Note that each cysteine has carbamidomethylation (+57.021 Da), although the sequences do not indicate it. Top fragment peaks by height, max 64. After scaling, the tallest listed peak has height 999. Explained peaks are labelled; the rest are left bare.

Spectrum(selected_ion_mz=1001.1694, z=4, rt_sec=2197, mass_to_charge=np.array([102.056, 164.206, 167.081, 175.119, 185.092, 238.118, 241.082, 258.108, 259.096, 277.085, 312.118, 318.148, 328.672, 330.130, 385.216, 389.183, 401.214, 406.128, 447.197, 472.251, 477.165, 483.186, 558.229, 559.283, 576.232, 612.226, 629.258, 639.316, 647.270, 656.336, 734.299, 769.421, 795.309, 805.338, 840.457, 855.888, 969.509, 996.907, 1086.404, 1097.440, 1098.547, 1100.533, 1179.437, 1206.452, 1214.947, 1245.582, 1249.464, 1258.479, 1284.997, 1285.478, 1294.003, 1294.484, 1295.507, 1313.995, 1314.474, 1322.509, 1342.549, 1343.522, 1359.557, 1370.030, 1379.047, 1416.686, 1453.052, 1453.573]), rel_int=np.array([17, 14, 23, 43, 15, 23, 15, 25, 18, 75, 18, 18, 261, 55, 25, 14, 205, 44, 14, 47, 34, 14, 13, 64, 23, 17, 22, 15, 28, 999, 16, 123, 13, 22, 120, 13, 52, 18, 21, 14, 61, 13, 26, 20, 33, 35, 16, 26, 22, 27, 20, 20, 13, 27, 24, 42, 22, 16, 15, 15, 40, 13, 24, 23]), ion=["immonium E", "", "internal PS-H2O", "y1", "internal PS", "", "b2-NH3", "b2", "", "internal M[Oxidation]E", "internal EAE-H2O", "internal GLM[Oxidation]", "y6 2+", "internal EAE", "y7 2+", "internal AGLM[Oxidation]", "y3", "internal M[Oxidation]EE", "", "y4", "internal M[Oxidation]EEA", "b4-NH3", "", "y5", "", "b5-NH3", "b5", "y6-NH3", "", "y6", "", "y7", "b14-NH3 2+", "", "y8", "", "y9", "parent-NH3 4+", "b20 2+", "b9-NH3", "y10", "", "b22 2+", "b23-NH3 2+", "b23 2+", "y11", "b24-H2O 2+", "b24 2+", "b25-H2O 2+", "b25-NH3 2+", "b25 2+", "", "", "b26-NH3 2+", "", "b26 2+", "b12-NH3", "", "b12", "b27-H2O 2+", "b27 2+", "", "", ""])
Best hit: QENQEAEREGGMSCSCSSGSGEASAGLM[Oxidation]EEALPSAPER (confidence 0.99)
PTMs: oxidation on M28
Monoisotopic mass: 4000.6415 Da
Mass error: +1.7 ppm
Intensity explained: 90%
Protein match: Prolyl hydroxylase EGLN2 (EGLN2, Q96KS0)
Protein's organism: Homo sapiens
Neutral mass: 4000.648 Da
Order taken from the database: Q1-E2, N3-E5, A6-M12, S13-S20, G21-E22, P36-E37

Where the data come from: Sample species: Homo sapiens. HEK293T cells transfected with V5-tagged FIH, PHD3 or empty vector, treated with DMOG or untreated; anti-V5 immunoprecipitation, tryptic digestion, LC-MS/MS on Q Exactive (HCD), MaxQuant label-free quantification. Recorded for this sample: strain: HEK293T; medium: DMEM with 10% fetal calf serum and 2 mM glutamine; method: Q Exactive, HCD, label-free. Proteolysis: trypsin. MS/MS fragmentation: HCD.